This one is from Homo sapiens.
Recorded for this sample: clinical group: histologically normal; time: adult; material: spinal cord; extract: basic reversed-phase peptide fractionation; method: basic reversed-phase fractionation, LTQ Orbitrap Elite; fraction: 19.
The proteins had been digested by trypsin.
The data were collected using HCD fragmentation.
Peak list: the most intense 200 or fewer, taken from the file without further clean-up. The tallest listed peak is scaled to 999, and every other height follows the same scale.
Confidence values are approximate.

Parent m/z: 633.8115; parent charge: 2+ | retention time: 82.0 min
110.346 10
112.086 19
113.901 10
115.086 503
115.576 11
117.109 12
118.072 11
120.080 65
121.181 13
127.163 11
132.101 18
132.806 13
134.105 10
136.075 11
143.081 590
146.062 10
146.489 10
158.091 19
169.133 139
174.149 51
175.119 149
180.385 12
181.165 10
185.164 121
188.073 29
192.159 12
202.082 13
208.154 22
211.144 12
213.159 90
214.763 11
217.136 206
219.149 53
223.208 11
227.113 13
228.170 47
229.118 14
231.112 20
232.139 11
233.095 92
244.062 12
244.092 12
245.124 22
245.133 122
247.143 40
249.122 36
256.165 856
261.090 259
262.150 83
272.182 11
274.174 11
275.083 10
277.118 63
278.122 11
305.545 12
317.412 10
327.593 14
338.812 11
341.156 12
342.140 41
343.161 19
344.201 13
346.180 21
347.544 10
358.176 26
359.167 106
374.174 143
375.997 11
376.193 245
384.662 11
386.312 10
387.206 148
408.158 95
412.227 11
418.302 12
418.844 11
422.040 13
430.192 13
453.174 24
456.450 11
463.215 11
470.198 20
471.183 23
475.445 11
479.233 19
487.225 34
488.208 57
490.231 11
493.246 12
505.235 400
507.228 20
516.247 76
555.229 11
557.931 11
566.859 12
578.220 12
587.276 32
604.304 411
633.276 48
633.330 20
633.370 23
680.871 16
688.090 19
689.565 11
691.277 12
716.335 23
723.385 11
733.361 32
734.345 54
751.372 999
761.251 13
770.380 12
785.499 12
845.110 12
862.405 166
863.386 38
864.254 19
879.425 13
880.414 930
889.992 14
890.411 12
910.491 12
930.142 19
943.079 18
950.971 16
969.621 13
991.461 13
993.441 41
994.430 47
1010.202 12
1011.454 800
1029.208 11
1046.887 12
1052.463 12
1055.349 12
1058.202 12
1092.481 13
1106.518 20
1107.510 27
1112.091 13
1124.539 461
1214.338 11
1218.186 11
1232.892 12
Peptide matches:
1. [+43.0058]-VLMEFVENSR - 0.99
Modified residues: carbamylation on the N-terminus
Precursor error: +0.8 ppm
Backbone bonds with an ion: 9 of 9
Protein match: Choline transporter-like protein 1 (SLC44A1, Q8WWI5)
Protein's organism: Homo sapiens
Assignments:
112.09 immonium R-NH3
115.09 a(1)
120.08 immonium F
143.08 b(1)
158.09 y(1)-NH3
175.12 y(1)
202.08 internal-NS
217.14 internal-LM-CO
219.15 internal-FV-CO
228.17 a(2)
229.12 internal-VE
233.10 internal-ME-CO
244.09 internal-EN
245.12 y(2)-NH3
245.13 internal-LM
247.14 internal-FV
249.12 internal-EF-CO
256.17 b(2)
261.09 internal-ME
262.15 y(2)
277.12 internal-EF
278.12 internal-EF iso1
343.16 internal-VEN
359.17 y(3)-NH3
374.17 internal-LME
376.19 y(3)
387.21 b(3)
408.16 internal-MEF
430.19 internal-VENS
487.23 y(4)-H2O
488.21 y(4)-NH3
490.23 internal-FVEN
505.24 y(4)
507.23 internal-MEFV
516.25 b(4)
587.28 y(5)-NH3
604.30 y(5)
733.36 y(6)-H2O
734.35 y(6)-NH3
751.37 y(6)
862.41 y(7)-H2O
863.39 y(7)-NH3
880.41 y(7)
993.44 y(8)-H2O
994.43 y(8)-NH3
1011.45 y(8)
1106.52 y(9)-H2O
1107.51 y(9)-NH3
1124.54 y(9)